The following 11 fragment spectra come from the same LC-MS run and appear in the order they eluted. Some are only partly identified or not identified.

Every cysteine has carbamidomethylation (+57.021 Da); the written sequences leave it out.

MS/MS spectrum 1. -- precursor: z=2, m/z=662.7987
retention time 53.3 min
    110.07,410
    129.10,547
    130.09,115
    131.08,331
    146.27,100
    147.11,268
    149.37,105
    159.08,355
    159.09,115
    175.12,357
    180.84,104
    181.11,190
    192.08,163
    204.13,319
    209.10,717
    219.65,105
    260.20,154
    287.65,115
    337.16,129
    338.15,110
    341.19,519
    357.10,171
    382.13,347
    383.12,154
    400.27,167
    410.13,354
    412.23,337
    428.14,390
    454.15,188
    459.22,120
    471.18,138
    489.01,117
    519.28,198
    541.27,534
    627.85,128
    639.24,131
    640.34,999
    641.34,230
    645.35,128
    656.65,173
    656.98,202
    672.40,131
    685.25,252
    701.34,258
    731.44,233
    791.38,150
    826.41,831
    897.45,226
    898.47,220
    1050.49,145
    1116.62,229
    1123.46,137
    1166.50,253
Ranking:
  ASN(-nh3)GDAWVEAHGK | likely, 70%
Fragment ions: 110.07: immonium H; 129.10: y1-H2O; 130.09: y1-NH3; 131.08: a2; 147.11: y1; 159.08: b2; 159.09: immonium W; 181.11: AH-CO internal; 204.13: y2; 209.10: AH internal; 338.15: EAH internal; 341.19: y3; 357.10: SN(-nh3)GD internal; 410.13: b5-H2O; 412.23: y4; 428.14: b5; 541.27: y5; 640.34: y6; 685.25: b7; 826.41: y7; 897.45: y8; 1166.50: y11

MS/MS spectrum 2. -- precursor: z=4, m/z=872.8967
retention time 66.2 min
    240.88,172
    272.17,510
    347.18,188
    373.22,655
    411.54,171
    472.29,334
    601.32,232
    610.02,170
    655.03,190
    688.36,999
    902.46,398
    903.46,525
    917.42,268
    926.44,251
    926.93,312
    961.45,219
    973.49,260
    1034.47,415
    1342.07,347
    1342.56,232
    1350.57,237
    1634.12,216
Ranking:
  QVGRKVTSPSSSSSSSSSDSESDDEADVSEVTPR isolated at M+2 | probable, 90%
Fragment ions: 272.17: y2; 373.22: y3; 472.29: y4; 601.32: y5; 688.36: y6; 902.46: y8; 903.46: y8 M+1; 917.42: b19-H2O++; 926.44: b19++; 961.45: b20-NH3++; 973.49: y9; 1034.47: b21++; 1342.07: b27-NH3++; 1350.57: b27++

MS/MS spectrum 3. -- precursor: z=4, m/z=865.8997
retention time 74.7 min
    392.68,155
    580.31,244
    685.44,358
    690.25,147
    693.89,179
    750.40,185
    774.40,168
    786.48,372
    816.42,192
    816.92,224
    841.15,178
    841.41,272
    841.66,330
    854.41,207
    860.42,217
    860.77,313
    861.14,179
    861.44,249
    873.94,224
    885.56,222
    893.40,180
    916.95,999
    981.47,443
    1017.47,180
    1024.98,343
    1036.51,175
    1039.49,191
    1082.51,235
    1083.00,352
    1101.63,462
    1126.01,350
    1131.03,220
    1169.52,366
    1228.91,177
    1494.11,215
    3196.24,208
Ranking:
  KVTSPSSSSSSSSSDSESDDEADVSEVTPRVVSK isolated at M+1 | probable, 90%
Fragment ions: 685.44: y6; 693.89: y13++; 774.40: b8; 786.48: y7; 861.14: prec-H2O++++; 861.44: b9; 885.56: y8; 916.95: y17++; 981.47: y18++; 1017.47: b11-H2O; 1024.98: y19++; 1082.51: y20++; 1101.63: y10; 1126.01: y21++; 1169.52: y22++

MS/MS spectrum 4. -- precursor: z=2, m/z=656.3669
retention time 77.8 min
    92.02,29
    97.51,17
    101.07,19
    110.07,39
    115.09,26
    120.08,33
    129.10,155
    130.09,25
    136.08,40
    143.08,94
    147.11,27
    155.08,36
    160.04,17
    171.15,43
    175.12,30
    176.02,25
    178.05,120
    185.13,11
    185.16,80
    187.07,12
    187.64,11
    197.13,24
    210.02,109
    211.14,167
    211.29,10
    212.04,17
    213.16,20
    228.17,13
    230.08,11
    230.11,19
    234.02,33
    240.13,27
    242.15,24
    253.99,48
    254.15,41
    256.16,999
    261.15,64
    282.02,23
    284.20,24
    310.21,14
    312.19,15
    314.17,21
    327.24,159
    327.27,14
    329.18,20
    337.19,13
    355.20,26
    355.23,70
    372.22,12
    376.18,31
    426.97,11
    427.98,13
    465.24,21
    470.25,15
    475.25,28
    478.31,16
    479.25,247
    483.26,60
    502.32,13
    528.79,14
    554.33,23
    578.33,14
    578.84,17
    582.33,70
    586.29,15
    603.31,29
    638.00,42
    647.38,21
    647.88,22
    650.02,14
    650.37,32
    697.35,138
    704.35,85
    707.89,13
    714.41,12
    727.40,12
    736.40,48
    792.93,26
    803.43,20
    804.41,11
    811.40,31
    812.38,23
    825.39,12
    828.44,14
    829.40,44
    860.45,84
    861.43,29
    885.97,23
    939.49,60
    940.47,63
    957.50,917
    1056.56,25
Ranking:
  AALVPGVTQVDNK | confident, 99%
Fragment ions: 101.07: immonium Q; 115.09: a2; 129.10: y1-H2O; 130.09: y1-NH3; 143.08: b2; 147.11: y1; 155.08: PG internal; 185.13: AL internal; 185.16: LV-CO internal; 197.13: VP internal; 213.16: LV internal; 228.17: a3; 230.08: DN internal; 230.11: TQ internal; 254.15: VPG internal; 256.16: b3; 261.15: y2; 284.20: ALV internal; 310.21: LVP internal; 327.24: a4; 329.18: VTQ internal; 355.20: PGVT internal; 355.23: b4; 376.18: y3; 470.25: y9-H2O++; 475.25: y4; 479.25: y9++; 483.26: PGVTQ internal; 528.79: y10++; 582.33: PGVTQV internal; 603.31: y5; 704.35: y6; 803.43: y7; 860.45: y8; 939.49: y9-H2O; 940.47: y9-NH3; 957.50: y9; 1056.56: y10

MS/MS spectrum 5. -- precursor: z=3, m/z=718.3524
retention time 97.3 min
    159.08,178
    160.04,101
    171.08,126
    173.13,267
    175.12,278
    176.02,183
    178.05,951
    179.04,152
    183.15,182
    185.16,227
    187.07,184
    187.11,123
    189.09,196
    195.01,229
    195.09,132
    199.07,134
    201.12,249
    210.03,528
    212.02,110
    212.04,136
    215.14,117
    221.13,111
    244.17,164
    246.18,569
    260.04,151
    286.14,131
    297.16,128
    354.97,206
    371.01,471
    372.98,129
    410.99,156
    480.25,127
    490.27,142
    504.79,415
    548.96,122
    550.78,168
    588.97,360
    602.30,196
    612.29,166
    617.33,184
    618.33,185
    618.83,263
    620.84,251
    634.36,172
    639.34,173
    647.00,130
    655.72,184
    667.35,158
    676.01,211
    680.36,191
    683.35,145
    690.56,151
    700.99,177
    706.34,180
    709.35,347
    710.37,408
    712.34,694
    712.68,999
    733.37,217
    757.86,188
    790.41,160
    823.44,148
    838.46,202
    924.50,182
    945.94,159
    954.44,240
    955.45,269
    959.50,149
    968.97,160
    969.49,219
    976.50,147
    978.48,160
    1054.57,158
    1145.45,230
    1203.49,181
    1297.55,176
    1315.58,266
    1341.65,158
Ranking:
  ESGN(deam)GRELGEDGLKAYTEVK | unlikely, 35%
Fragment ions: 189.09: a2; 199.07: b2-H2O; 246.18: y2; 286.14: DGL internal; 504.79: y9++; 639.34: y5; 710.37: y6; 712.34: prec-H2O+++; 712.68: prec-NH3+++; 757.86: b15++; 838.46: y7; 945.94: b18-NH3++; 954.44: b18++; 968.97: y18++; 1145.45: b11; 1297.55: b13-H2O; 1315.58: b13

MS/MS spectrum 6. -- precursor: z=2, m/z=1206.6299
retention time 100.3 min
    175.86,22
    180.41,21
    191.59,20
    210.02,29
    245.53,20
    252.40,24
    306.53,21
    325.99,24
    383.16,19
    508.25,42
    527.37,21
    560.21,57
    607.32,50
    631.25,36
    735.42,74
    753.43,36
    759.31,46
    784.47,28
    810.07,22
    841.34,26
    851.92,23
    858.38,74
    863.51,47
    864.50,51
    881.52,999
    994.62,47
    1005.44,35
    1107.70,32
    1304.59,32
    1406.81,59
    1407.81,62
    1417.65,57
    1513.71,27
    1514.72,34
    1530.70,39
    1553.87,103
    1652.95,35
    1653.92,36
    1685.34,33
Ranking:
  AACQEAQVFGNQLIPPNAQVKK isolated at M+1 | probable, 90%
Fragment ions: 508.25: PPNAQ internal; 560.21: b5; 607.32: PPNAQV internal; 631.25: b6; 759.31: b7; 784.47: y7; 841.34: b8-NH3; 858.38: b8; 864.50: y8-NH3; 881.52: y8; 994.62: y9; 1005.44: b9; 1107.70: y10; 1304.59: b12; 1406.81: y13; 1407.81: y13 M+1; 1417.65: b13; 1513.71: b14-NH3; 1514.72: b14-NH3 M+1; 1553.87: y14; 1652.95: y15

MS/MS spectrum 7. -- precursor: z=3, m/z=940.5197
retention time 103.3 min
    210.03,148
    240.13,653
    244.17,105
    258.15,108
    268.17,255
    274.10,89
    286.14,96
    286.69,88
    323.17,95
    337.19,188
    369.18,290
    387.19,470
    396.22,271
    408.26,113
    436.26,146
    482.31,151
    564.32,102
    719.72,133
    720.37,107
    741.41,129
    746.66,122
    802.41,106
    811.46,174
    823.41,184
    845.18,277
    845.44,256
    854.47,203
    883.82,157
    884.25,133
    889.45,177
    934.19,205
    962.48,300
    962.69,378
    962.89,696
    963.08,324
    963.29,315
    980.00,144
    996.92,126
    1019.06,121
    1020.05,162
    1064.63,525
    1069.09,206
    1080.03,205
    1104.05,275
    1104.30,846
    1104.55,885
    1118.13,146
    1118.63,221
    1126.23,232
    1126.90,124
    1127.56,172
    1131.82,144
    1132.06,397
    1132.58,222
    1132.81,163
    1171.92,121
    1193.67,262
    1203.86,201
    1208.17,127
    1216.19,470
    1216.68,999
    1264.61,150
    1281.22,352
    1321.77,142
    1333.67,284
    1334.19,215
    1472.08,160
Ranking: no peptide assigned

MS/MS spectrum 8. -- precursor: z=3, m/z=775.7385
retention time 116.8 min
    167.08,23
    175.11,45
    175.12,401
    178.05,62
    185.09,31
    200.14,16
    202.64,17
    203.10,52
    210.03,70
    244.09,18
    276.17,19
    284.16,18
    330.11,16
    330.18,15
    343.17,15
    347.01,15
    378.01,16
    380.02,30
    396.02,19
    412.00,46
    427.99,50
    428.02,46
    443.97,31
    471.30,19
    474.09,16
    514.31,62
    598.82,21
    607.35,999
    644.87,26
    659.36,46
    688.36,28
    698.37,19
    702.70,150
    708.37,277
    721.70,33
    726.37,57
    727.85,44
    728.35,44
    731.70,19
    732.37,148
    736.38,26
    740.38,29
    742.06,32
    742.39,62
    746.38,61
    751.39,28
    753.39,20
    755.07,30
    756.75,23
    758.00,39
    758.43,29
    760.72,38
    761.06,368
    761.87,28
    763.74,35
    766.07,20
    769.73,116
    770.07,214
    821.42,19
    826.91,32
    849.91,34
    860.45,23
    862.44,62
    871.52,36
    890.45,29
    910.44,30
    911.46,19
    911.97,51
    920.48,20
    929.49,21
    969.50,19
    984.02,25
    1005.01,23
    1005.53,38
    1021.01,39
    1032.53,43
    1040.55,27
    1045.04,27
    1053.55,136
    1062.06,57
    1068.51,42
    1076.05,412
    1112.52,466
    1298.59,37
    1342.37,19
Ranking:
  TTPSVVAFTADGERLVGMPAKR with a sodium ion in place of a proton (+21.982 Da) (unlocalised) | possible, 40%
Fragment ions: 175.11: a2; 175.12: y1; 185.09: b2-H2O; 200.14: AK internal; 203.10: b2; 284.16: PSV internal; 330.18: y6++; 471.30: y4; 514.31: y9++; 607.35: y11++; 659.36: y6; 708.37: y20+++; 727.85: b14++; 728.35: b14++ M+1; 742.06: y21+++; 742.39: y21+++ M+1; 758.43: y7; 769.73: prec-H2O+++; 770.07: prec-NH3+++; 826.91: y15-NH3++; 862.44: b17++; 871.52: y8; 911.97: y17-NH3++; 920.48: y17++; 1005.01: y19-NH3++; 1053.55: y20-NH3++; 1062.06: y20++; 1076.05: b21++; 1112.52: b11; 1298.59: b13

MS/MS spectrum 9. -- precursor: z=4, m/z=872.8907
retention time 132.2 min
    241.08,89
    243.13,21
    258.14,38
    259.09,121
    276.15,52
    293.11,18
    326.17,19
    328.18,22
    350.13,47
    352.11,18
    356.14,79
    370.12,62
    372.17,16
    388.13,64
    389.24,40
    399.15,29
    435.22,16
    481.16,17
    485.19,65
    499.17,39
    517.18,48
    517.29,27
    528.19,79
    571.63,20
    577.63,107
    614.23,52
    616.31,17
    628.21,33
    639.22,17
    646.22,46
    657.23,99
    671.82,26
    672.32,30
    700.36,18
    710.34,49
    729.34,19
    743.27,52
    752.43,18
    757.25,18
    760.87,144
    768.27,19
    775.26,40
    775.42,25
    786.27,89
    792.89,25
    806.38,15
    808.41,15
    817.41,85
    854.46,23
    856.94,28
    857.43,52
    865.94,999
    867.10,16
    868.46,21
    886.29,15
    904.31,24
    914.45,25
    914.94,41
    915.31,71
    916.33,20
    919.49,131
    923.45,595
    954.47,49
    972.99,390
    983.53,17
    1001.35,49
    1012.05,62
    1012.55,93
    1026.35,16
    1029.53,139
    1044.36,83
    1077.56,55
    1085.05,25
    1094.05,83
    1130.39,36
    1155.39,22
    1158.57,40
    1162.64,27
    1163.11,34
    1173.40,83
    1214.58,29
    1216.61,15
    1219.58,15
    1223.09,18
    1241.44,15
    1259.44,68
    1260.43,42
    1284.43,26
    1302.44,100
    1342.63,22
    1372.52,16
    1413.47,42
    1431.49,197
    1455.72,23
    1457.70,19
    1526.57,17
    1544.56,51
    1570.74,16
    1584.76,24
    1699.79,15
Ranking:
  GDPEEEEEEEEELVDPLTTVREQCEQLEK | confident, 99%
Fragment ions: 241.08: EE-H2O internal; 243.13: EL internal; 258.14: y2-H2O; 259.09: EE internal; 276.15: y2; 326.17: DPL internal; 328.18: LVD internal; 356.14: PEE internal; 370.12: EEE-H2O internal; 372.17: EEL internal; 388.13: EEE internal; 389.24: y3; 399.15: b4; 485.19: PEEE internal; 517.18: EEEE internal; 517.29: y4; 528.19: b5; 577.63: y14+++; 614.23: PEEEE internal; 639.22: b6-H2O; 657.23: b6; 710.34: y11++; 743.27: PEEEEE internal; 760.87: y12++; 768.27: b7-H2O; 786.27: b7; 808.41: y13-H2O++; 817.41: y13++; 856.94: y14-H2O++; 857.43: y14-NH3++; 865.94: y14++; 914.45: y15-H2O++; 914.94: y15-NH3++; 923.45: y15++; 972.99: y16++; 1026.35: b9-H2O; 1029.53: y17++; 1044.36: b9; 1085.05: y18-H2O++; 1094.05: y18++; 1155.39: b10-H2O; 1158.57: y19++; 1173.40: b10; 1214.58: y20-NH3++; 1219.58: y9; 1223.09: y20++; 1284.43: b11-H2O; 1302.44: b11; 1413.47: b12-H2O; 1431.49: b12; 1526.57: b13-H2O; 1544.56: b13

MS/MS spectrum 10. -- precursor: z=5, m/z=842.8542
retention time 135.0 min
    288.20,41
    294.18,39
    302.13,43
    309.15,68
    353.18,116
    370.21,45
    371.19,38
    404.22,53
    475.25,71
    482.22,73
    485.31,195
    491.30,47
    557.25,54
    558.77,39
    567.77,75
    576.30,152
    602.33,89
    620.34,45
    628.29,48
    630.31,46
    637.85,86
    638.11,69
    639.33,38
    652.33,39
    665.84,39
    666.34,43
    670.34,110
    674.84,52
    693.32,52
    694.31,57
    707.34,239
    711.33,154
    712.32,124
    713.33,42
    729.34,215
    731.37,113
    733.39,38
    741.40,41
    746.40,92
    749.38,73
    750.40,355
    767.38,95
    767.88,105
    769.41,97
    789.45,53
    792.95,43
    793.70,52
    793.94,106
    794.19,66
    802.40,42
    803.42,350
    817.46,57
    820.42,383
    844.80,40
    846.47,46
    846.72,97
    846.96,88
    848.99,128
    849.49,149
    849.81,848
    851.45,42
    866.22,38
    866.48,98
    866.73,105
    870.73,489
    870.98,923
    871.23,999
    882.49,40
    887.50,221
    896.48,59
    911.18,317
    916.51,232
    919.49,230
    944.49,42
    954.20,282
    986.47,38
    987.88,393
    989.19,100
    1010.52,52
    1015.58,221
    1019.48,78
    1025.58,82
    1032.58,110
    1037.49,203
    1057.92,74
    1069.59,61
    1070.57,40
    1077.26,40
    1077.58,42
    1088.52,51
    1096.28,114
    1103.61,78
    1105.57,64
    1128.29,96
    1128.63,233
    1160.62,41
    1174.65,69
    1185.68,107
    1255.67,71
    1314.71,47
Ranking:
  QLQEETPPGGPLTEALPPARKEGDLPPLWWYIVTRPR isolated at M+2 | probable, 90%
Fragment ions: 302.13: TEA internal; 309.15: PPGG internal; 353.18: b3-NH3; 370.21: b3; 371.19: LQE internal; 482.22: b4-NH3; 628.29: b5; 711.33: b6-H2O; 712.32: b6-NH3; 729.34: b6; 817.46: y20+++; 848.99: y13++; 849.49: y13++ M+1; 849.81: y21+++; 887.50: y22+++; 911.18: y23+++; 954.20: y24+++; 987.88: y25+++; 1019.48: b10-H2O; 1025.58: y26+++; 1037.49: b10; 1057.92: y27+++; 1128.29: y30+++; 1128.63: y30+++ M+1; 1160.62: y31+++

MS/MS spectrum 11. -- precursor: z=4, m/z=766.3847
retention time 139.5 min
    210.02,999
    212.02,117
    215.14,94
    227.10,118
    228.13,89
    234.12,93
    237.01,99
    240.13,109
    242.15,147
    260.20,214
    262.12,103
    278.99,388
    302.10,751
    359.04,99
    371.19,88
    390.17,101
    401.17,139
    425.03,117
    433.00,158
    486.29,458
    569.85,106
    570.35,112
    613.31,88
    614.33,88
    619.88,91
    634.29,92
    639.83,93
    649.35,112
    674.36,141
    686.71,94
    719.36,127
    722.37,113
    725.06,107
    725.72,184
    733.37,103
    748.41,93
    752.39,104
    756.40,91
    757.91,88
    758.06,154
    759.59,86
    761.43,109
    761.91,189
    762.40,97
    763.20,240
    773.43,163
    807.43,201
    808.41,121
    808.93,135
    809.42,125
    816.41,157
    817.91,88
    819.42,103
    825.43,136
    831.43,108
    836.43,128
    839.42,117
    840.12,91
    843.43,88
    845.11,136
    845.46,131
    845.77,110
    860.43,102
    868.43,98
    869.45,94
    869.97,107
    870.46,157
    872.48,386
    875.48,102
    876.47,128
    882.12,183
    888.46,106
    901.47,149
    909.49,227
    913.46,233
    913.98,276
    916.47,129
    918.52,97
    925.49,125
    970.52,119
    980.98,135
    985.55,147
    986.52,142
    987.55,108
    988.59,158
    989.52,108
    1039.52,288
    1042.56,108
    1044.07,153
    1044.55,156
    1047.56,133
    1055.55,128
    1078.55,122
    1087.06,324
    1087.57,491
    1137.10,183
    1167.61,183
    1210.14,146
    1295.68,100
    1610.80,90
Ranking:
  DADVQN(deam)FVSFISKDSIQKSLQMYLER | likely, 65%
  DADVQ(deam)NFVSFISKDSIQKSLQMYLER | unlikely, 10%
  DADVQNFVSFISKDSIQKSLQMYLER isolated at M+1 | unlikely, 5%
Fragment ions (top candidate): 302.10: b3; 401.17: b4; 639.83: y10-NH3++; 725.06: y18+++; 748.41: y12++; 758.06: y19+++; 839.42: y6; 869.97: y14++; 913.46: y15++; 1039.52: y8; 1078.55: y18-NH3++; 1087.06: y18++; 1087.57: y18++ M+1; 1167.61: y9; 1210.14: y20++; 1295.68: y10; 1610.80: y13

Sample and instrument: Species listed for the study: Homo sapiens and Mus musculus. The digesting enzyme was trypsin. The instrument was Q Exactive.